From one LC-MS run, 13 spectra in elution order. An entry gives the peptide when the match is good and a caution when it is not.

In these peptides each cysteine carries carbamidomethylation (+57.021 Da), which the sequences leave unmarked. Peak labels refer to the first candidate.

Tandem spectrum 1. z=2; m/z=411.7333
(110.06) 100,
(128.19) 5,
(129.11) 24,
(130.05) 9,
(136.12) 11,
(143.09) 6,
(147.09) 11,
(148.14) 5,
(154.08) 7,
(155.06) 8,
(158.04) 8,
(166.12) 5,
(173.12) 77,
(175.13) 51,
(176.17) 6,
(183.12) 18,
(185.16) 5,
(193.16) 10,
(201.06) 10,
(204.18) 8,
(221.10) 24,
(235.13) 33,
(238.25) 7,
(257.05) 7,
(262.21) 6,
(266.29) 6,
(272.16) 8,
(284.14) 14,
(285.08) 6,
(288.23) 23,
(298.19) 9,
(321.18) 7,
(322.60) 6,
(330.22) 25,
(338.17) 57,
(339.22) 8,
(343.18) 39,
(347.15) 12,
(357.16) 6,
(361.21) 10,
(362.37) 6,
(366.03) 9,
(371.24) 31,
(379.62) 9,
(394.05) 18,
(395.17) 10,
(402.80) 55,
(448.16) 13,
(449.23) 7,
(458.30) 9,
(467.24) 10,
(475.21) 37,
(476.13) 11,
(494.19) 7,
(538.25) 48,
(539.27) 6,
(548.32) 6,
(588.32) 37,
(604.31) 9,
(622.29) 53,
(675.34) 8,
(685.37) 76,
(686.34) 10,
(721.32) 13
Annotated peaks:
158.04 y1-NH3
175.13 y1
235.13 b2
238.25 y4^2+
272.16 y2-H2O
330.22 b3-H2O
343.18 y6^2+
347.15 y3
402.80 precursor-H2O^2+
458.30 b4-H2O
475.21 y4
476.13 y4 iso1
588.32 y5
685.37 y6
686.34 y6 iso1
Call: HPLKGDR
Est. probability: 0.99
Molecular formula: C35H59N13O10
Calculated monoisotopic mass: 821.4508 Da
Mass error: +1.5 ppm
Share of listed intensity explained: 35%

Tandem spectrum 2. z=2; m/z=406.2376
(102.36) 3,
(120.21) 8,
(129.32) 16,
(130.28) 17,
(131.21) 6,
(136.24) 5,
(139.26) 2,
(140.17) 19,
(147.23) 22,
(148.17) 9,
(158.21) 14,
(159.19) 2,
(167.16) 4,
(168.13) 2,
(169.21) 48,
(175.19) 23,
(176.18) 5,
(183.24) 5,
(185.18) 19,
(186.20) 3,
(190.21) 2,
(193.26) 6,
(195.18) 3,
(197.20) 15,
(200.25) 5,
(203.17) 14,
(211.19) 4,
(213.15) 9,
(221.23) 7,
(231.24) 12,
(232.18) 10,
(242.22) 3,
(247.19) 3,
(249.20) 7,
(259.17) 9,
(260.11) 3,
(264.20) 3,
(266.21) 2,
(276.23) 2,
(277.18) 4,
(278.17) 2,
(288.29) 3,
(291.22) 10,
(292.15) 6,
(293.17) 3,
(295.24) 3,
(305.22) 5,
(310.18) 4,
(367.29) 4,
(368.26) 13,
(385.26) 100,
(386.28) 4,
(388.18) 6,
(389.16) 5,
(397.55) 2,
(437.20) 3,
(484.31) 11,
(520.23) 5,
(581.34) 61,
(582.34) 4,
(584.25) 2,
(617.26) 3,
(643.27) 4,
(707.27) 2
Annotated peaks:
175.19 y1
203.17 a2
213.15 b2-H2O
231.24 b2
288.29 y2
291.22 y5^2+
310.18 b3-H2O
367.29 y3-H2O
368.26 y3-NH3
385.26 y3
386.28 y3 iso1
484.31 y4
581.34 y5
582.34 y5 iso1
Call: ETPVPLR
Est. probability: 0.99
Molecular formula: C36H62N10O11
Calculated monoisotopic mass: 810.4600 Da
Mass error: +0.9 ppm
Share of listed intensity explained: 44%

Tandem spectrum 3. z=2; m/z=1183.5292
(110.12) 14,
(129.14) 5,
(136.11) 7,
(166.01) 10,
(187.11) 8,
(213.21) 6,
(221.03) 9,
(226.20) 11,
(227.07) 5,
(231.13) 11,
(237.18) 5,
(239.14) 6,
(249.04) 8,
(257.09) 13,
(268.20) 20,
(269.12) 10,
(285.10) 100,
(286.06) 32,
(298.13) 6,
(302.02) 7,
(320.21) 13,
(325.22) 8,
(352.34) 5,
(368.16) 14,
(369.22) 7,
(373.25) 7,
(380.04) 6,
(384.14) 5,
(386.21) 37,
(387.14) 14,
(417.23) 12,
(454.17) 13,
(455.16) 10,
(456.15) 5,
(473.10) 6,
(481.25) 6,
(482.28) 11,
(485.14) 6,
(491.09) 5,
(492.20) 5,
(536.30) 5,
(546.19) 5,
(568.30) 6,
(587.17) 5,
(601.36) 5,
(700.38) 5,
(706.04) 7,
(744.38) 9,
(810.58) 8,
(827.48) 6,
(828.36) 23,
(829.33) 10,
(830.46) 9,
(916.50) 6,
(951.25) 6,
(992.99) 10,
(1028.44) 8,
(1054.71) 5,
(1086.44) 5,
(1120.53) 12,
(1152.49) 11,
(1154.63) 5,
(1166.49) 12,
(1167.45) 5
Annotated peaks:
110.12 Imm-H
136.11 Imm-Y
231.13 y2-H2O
249.04 y2
257.09 a2
285.10 b2
302.02 y3-H2O
320.21 y3
368.16 b3-H2O
386.21 b3
387.14 b3 iso1
481.25 b4-H2O
568.30 b5-H2O
700.38 b7
810.58 b8-H2O
828.36 y7 or b8
1028.44 y9
1152.49 b11
Call: FHTLSGGKPQVEGAEDYTEADD
Est. probability: 0.90
Molecular formula: C101H148N26O40
Calculated monoisotopic mass: 2365.0346 Da
Mass error: +3.9 ppm
Share of listed intensity explained: 45%

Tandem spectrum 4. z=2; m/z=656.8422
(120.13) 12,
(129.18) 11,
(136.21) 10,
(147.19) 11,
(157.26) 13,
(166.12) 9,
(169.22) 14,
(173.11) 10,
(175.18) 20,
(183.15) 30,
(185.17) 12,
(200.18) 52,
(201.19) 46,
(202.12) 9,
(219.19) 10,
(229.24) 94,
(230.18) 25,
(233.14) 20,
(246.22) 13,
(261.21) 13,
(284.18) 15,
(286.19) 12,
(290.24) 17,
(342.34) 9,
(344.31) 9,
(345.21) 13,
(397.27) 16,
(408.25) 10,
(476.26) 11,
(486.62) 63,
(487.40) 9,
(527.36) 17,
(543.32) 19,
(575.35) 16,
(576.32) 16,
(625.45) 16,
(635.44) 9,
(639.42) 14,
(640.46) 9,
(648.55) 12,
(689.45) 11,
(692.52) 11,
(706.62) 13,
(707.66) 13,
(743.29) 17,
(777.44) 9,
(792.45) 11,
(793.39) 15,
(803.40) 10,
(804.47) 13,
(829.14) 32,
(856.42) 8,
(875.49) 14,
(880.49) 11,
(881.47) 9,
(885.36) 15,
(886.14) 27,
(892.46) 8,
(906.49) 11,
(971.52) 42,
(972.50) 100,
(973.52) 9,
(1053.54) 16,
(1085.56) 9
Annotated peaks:
157.26 y1-H2O
175.18 y1
229.24 b2
290.24 y2
342.34 b3
476.26 y4
486.62 y9^2+
575.35 y5
625.45 b6
803.40 y7
971.52 y9
Call: VEIPADIVADDR
Est. probability: 0.99
Molecular formula: C56H93N15O21
Calculated monoisotopic mass: 1311.6670 Da
Mass error: +2.1 ppm
Share of listed intensity explained: 27%

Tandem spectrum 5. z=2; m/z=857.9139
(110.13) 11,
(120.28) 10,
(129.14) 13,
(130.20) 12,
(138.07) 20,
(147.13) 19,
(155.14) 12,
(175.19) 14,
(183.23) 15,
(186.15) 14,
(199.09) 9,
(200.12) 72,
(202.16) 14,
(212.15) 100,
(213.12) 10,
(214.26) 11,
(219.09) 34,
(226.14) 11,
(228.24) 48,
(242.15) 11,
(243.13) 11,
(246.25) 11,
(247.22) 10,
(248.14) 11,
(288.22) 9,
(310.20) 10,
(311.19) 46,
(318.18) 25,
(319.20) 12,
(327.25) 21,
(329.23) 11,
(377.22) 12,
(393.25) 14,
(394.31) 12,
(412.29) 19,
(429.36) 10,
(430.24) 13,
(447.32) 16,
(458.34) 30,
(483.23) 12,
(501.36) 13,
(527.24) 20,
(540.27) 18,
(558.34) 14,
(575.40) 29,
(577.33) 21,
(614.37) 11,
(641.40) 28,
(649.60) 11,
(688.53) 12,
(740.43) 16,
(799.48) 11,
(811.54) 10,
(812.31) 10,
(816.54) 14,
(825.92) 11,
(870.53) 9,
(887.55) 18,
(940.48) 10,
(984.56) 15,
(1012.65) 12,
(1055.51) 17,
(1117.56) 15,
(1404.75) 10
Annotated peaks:
129.14 y1-H2O
147.13 y1
200.12 a2
228.24 b2 or y2-H2O
246.25 y2
310.20 b3-NH3
327.25 b3
393.25 y3
540.27 y4
641.40 y5
740.43 y6
811.54 y7
1012.65 y9
Call: NLVNDM[+15.9949]SNAVTFM[+15.9949]VK
Est. probability: 0.99
Molecular formula: C72H119N19O25S2
Calculated monoisotopic mass: 1713.8066 Da
Mass error: +3.9 ppm
Share of listed intensity explained: 26%

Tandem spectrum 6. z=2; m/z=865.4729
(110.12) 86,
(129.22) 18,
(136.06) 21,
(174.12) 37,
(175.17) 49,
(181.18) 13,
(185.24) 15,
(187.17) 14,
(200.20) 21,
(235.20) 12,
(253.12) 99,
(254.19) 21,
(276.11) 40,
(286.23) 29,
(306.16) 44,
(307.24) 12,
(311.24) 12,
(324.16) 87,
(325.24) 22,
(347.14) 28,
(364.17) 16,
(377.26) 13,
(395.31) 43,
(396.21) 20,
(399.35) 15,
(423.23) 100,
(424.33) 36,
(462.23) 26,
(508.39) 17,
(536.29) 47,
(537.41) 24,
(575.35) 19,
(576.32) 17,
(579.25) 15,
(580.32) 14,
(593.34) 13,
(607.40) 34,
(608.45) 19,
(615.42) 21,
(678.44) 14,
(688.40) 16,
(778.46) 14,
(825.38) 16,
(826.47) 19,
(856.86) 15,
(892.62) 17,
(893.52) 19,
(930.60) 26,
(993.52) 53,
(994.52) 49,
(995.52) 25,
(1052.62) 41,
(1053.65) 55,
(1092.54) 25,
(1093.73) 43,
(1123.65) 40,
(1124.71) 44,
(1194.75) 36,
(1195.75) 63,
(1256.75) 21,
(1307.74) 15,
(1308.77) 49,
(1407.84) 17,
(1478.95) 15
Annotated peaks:
175.17 y1
235.20 b2-H2O
253.12 b2
286.23 y2-H2O
306.16 b3-H2O
324.16 b3
423.23 b4
424.33 b4 iso1
462.23 y4
508.39 a5
536.29 b5
575.35 y5
579.25 a6
607.40 b6
678.44 b7
688.40 y6
778.46 b16^2+
825.38 y7
1052.62 y10
1123.65 y11
1194.75 y12
1307.74 y13
Call: HDAVLAAGGLHIIGTER
Est. probability: 0.99
Molecular formula: C75H124N24O23
Calculated monoisotopic mass: 1728.9271 Da
Mass error: +2.4 ppm
Share of listed intensity explained: 42%

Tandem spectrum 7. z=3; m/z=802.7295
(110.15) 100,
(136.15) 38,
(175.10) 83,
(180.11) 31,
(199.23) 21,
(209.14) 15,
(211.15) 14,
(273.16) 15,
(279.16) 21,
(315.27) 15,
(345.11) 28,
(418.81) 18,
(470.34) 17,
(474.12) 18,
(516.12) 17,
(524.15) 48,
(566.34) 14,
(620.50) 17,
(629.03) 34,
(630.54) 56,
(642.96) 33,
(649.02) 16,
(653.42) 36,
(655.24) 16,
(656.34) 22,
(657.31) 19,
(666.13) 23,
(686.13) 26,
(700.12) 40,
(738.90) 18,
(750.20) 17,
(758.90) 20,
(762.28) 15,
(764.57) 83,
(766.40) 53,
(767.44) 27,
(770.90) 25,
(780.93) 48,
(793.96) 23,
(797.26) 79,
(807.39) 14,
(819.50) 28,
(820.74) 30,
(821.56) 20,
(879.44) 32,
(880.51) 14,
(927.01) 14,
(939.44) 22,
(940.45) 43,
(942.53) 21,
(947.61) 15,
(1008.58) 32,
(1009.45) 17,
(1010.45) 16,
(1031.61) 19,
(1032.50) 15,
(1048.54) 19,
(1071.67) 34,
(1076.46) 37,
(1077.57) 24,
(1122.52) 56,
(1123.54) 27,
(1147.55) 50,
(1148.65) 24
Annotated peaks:
110.15 Imm-H
136.15 Imm-Y
175.10 y1
273.16 y2-NH3
345.11 b3
524.15 y4
630.54 y10^2+
642.96 b11^2+
653.42 y5
656.34 b6
666.13 y11^2+
700.12 b12^2+
764.57 b13^2+
766.40 y6
767.44 y6 iso1
819.50 b7
820.74 b14^2+
879.44 y7
880.51 y7 iso1
947.61 b8
1008.58 y8
1009.45 y8 iso1
1031.61 y17^2+
1048.54 a9
1076.46 b9
1077.57 b9 iso1
1122.52 y9
1123.54 y9 iso1
1147.55 b10
1148.65 b10 iso1
Call: STRPITYQEAHNELLEAYDR
Est. probability: 0.99
Molecular formula: C104H160N30O36
Calculated monoisotopic mass: 2405.1612 Da
Mass error: +2.3 ppm
Share of listed intensity explained: 59%

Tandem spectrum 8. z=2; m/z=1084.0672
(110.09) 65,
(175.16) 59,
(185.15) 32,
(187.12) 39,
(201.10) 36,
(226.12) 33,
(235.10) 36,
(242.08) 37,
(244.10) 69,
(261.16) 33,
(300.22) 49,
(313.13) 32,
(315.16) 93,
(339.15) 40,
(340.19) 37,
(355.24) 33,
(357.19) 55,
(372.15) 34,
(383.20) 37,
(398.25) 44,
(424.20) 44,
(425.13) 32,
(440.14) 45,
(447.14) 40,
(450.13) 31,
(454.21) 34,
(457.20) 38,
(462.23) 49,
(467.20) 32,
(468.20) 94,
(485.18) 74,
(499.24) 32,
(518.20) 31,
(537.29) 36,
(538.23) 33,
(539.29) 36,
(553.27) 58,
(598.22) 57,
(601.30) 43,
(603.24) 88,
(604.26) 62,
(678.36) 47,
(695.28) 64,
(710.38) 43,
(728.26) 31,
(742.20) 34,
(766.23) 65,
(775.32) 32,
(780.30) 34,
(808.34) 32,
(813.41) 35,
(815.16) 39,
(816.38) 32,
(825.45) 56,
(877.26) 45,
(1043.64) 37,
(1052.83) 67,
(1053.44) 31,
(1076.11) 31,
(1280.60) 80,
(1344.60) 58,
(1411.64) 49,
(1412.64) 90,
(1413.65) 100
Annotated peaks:
110.09 Imm-H
175.16 y1
187.12 b2
300.22 b3
447.14 b4
518.20 b5
601.30 b6-H2O
603.24 y5
825.45 y15^2+ or a8
1043.64 y9
1411.64 y13
Call: DALM[+15.9949]ATHPGLTVELVPMVTR
Est. probability: 0.99
Molecular formula: C94H159N25O29S2
Calculated monoisotopic mass: 2166.1177 Da
Mass error: +1.0 ppm
Share of listed intensity explained: 18%

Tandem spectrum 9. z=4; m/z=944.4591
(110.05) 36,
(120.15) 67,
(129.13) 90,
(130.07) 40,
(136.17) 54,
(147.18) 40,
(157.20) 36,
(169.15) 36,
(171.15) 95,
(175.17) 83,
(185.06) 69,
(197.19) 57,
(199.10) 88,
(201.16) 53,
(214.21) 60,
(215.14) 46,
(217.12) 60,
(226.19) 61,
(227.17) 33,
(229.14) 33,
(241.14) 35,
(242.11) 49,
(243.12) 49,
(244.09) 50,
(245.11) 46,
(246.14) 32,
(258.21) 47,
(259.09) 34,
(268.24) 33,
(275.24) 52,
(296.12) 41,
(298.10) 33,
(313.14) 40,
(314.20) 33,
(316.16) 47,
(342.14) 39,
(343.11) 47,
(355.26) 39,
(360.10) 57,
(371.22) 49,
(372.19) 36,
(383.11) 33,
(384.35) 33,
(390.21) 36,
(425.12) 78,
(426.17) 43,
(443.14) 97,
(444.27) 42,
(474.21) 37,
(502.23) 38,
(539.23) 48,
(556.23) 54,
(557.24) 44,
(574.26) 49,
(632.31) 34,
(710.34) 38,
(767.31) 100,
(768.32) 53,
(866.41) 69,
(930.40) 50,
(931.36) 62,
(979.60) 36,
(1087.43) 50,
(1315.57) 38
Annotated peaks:
171.15 a2
175.17 y1
199.10 b2
443.14 b4
710.34 y6
767.31 y7
768.32 y7 iso1
866.41 y8
979.60 y9
Call: VVFPSTSEVYGM[+15.9949]CTDASFDEDKSNLIVGPVNKPR
Est. probability: 0.90
Molecular formula: C164H256N42O56S2
Calculated monoisotopic mass: 3773.7917 Da
Mass error: +4.1 ppm
Share of listed intensity explained: 21%

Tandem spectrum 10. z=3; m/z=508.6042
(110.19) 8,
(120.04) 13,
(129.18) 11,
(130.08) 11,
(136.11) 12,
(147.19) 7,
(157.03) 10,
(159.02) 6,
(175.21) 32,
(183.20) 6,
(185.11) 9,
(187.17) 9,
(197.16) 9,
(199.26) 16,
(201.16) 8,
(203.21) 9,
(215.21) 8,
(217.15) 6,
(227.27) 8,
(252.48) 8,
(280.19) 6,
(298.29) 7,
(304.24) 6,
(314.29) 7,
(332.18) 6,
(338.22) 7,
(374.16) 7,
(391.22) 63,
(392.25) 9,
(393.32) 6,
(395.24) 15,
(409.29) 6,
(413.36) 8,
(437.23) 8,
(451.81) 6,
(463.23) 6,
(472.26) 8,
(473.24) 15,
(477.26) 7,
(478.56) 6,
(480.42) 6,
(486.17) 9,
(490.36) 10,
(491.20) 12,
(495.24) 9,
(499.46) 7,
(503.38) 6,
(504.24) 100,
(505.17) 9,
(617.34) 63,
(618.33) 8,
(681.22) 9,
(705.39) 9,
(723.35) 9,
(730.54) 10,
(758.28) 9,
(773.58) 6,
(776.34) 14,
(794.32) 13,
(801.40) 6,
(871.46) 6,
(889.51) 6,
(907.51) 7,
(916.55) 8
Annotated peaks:
136.11 Imm-Y
175.21 y1
185.11 b2-H2O
203.21 b2
332.18 b3
374.16 y3-NH3
391.22 y3
392.25 y3 iso1
477.26 b4-H2O
495.24 b4
504.24 y4
505.17 y4 iso1
617.34 y5
618.33 y5 iso1
705.39 b6-H2O
723.35 b6
730.54 y6
776.34 b7-H2O
794.32 b7
801.40 y7
889.51 b8-H2O
907.51 b8
916.55 y8
Call: TTEYIDALLLSER
Est. probability: 0.99
Molecular formula: C67H110N16O24
Calculated monoisotopic mass: 1522.7879 Da
Mass error: +1.9 ppm
Share of listed intensity explained: 56%

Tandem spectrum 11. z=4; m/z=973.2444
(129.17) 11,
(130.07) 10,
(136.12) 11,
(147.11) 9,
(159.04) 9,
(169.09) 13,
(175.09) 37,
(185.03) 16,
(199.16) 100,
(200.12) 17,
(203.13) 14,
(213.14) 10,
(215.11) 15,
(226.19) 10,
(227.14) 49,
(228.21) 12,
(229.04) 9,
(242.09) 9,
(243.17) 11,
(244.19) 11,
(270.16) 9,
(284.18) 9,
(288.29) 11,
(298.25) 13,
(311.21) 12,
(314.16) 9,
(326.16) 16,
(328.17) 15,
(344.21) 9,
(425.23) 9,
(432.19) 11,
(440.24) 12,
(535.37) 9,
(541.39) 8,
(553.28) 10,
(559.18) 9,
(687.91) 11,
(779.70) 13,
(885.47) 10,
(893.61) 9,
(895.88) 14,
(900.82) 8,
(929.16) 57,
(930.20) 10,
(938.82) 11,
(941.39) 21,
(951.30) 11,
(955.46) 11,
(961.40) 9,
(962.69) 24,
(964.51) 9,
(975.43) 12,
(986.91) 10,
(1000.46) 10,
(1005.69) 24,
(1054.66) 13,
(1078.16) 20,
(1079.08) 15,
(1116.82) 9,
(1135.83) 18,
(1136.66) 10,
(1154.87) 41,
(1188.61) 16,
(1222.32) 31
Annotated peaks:
136.12 Imm-Y
159.04 Imm-W
175.09 y1
199.16 a2
227.14 b2
328.17 b3
893.61 y16^2+
929.16 y17^2+
975.43 y9
1154.87 y31^3+
1222.32 y33^3+
Call: LITTGGDAFEAEREQWNDANNVLTLRPGVVVGYER
Est. probability: 0.99
Molecular formula: C170H265N49O56
Calculated monoisotopic mass: 3888.9395 Da
Mass error: +2.3 ppm
Share of listed intensity explained: 37%

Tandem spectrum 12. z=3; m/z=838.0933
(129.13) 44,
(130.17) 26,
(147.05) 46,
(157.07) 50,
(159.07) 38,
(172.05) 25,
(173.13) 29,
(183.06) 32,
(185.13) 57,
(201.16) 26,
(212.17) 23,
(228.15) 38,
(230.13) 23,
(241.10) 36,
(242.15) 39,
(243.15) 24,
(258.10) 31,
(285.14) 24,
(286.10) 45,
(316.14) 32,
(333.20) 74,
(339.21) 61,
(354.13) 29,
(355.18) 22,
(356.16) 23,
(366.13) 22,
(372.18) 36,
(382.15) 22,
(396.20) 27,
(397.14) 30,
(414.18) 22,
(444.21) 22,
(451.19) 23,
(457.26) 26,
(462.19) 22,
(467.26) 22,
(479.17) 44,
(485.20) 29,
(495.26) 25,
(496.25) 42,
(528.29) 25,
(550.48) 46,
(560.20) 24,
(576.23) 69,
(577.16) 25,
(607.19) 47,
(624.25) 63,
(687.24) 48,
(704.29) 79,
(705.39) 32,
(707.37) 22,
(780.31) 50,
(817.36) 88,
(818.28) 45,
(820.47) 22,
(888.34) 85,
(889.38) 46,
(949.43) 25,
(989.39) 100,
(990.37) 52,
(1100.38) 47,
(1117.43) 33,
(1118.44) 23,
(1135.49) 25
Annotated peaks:
147.05 y1
159.07 Imm-W
172.05 b3
286.10 b4
333.20 y2
366.13 b5-NH3
444.21 y3-H2O
462.19 y3
479.17 b6-NH3
495.26 y8^2+
496.25 b6
528.29 b12^2+
576.23 y4
577.16 y4 iso1
607.19 b7-NH3
624.25 b7
704.29 y5
705.39 y5 iso1
780.31 b9
817.36 y6
818.28 y6 iso1
888.34 y7
889.38 y7 iso1
989.39 y8
990.37 y8 iso1
1117.43 y9
1118.44 y9 iso1
Call: GGGNPLQGVMGSLGGLQTAIQNEWK
Est. probability: 0.99
Molecular formula: C108H174N32O35S
Calculated monoisotopic mass: 2511.2540 Da
Mass error: +1.6 ppm
Share of listed intensity explained: 52%

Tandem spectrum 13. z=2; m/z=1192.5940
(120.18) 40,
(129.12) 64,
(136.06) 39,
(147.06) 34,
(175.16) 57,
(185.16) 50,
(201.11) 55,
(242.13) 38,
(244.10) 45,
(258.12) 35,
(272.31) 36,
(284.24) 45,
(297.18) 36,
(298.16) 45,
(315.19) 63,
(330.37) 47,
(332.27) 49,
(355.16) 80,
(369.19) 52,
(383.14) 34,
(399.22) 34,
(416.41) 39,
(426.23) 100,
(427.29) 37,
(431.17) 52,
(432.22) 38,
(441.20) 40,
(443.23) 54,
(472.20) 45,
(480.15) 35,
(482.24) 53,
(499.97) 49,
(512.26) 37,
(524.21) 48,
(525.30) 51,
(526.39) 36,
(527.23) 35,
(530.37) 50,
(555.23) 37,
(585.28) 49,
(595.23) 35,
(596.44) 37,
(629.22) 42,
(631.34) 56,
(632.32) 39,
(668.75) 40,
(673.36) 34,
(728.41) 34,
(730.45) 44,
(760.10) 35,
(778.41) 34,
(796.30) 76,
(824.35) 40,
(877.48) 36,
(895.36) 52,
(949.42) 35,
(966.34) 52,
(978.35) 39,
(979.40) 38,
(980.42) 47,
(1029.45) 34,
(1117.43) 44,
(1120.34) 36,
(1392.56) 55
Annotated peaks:
120.18 Imm-F
129.12 y1-H2O
147.06 y1
332.27 y3
355.16 b4-NH3
426.23 b5-NH3
427.29 b5-NH3 iso1
431.17 y4
443.23 b5
525.30 b6-NH3
530.37 y5
631.34 y6
673.36 b7
730.45 y7
877.48 y8
Call: QATAAVMVSM[+15.9949]DDTAVFVTVVGQK
Est. probability: 0.75
Next best: QATAAVM[+15.9949]VSMDDTAVFVTVVGQK, 0.10
Positional isomers that this scan does not fully resolve.

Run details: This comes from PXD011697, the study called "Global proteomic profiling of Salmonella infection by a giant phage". Organism: Salmonella phage SPN3US. Conditions of this sample: material: cells; medium: M9CA medium with glucose. The digesting enzyme was trypsin. The measurements were made on Orbitrap Fusion Lumos. MS2 resolution: low (0.5 m/z tolerance).